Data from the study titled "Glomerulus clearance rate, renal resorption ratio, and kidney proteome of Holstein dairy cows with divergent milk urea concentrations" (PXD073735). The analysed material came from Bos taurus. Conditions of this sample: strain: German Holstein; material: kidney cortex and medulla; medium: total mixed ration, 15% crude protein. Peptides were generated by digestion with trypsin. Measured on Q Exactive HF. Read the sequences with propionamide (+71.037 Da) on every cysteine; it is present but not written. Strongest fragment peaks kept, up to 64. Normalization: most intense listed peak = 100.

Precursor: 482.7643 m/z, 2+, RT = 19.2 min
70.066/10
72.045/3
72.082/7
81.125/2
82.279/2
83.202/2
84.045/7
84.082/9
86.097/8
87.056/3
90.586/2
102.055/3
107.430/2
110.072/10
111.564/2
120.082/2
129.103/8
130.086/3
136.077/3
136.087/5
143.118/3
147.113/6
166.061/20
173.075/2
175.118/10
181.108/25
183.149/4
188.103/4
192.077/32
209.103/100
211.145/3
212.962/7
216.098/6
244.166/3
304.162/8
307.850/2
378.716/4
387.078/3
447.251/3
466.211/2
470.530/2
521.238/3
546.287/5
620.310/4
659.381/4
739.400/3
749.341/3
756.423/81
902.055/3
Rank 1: AHPLLEER (prob. 0.99)
Mods: none
Elemental formula: C42H69N13O13
Theoretical neutral mass: 963.5138 Da
Precursor mass error: +0.3 ppm
Matched intensity: 64%
Protein's organism: Bos taurus
Order taken from the database: L5-E6
Annotation:
70.066/10 <imm P>
72.045/3 <n/a>
72.082/7 <n/a>
81.125/2 <n/a>
82.279/2 <n/a>
83.202/2 <n/a>
84.045/7 <imm E-18>
84.082/9 <n/a>
86.097/8 <imm L/I>
87.056/3 <n/a>
90.586/2 <n/a>
102.055/3 <imm E>
107.430/2 <n/a>
110.072/10 <imm H>
111.564/2 <n/a>
120.082/2 <n/a>
129.103/8 <n/a>
130.086/3 <n/a>
136.077/3 <n/a>
136.087/5 <n/a>
143.118/3 <n/a>
147.113/6 <n/a>
166.061/20 <n/a>
173.075/2 <n/a>
175.118/10 <y(1)>
181.108/25 <a(2)>
183.149/4 <int PL-28>
188.103/4 <n/a>
192.077/32 <n/a>
209.103/100 <b(2)>
211.145/3 <int PL>
212.962/7 <n/a>
216.098/6 <n/a>
244.166/3 <n/a>
304.162/8 <y(2)>
307.850/2 <n/a>
378.716/4 <y(6)^2>
387.078/3 <n/a>
447.251/3 <y(7)^2>
466.211/2 <n/a>
470.530/2 <n/a>
521.238/3 <n/a>
546.287/5 <y(4)>
620.310/4 <n/a>
659.381/4 <y(5)>
739.400/3 <y(6)-17>
749.341/3 <n/a>
756.423/81 <y(6)>
902.055/3 <n/a>